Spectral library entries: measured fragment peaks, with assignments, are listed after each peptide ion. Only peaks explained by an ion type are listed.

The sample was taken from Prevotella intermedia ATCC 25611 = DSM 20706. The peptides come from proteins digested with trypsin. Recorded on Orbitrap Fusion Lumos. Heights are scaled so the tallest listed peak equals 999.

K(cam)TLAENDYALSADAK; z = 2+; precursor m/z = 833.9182
129.1017 999 y1-H2O
136.0753 394 imm Y
147.1126 594 y1
218.1491 965 y2
333.1761 478 y3
400.2569 448 b3
404.2145 359 y4
491.2441 693 y5
604.3298 418 y6
824.9125 372 precursor-H2O++
829.4023 668 b7
1063.5027 465 b9
1267.5803 564 y12
1380.6610 400 y13
Probability correct: 90%